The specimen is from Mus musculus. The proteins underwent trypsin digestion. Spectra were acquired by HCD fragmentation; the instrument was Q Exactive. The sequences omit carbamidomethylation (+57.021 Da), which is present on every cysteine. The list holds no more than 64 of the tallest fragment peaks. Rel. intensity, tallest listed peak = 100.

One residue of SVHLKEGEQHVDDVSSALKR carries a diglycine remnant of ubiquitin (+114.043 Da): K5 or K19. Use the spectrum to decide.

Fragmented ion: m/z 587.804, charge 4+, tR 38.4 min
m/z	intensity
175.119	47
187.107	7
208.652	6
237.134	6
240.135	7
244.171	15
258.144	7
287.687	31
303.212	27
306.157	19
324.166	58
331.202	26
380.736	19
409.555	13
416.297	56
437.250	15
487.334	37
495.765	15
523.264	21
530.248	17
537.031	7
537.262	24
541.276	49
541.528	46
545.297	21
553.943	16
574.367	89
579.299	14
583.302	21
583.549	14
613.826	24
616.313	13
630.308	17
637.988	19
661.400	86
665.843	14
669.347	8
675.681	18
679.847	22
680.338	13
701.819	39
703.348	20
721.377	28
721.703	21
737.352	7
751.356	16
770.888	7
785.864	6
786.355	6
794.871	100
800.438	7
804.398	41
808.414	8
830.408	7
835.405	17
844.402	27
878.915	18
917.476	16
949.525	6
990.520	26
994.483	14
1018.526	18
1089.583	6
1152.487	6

Evidence: y5 at 574.367, y6 at 661.400 and b13²⁺ at 794.871. Fits K5. Does not fit K19. Site = K5; peptide = SVHLK[GG]EGEQHVDDVSSALKR.

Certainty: 0.99
Fragment annotation:
- 175.119: y1
- 187.107: b2
- 208.652: y3²⁺
- 237.134: internal VH
- 244.171: y4²⁺
- 287.687: y5²⁺
- 303.212: y2
- 306.157: b3-H2O
- 324.166: b3
- 331.202: y6²⁺
- 380.736: y7²⁺
- 409.555: y11³⁺
- 416.297: y3
- 437.250: b4
- 487.334: y4
- 495.765: y9²⁺
- 530.248: b13³⁺
- 541.276: y18⁴⁺
- 541.528: y18⁴⁺ isotope
- 545.297: y10²⁺
- 574.367: y5
- 583.302: prec-H2O⁴⁺
- 583.549: prec-NH3⁴⁺
- 613.826: y11²⁺
- 630.308: b10²⁺
- 637.988: y16³⁺
- 661.400: y6
- 669.347: y12-NH3²⁺
- 675.681: y17³⁺
- 679.847: b11²⁺
- 737.352: b12²⁺
- 770.888: y14²⁺
- 785.864: b13-H2O²⁺
- 786.355: b13-NH3²⁺
- 794.871: b13²⁺
- 835.405: y15²⁺
- 844.402: b14²⁺
- 878.915: b15-H2O²⁺
- 990.520: y9
- 994.483: b8
- 1089.583: y10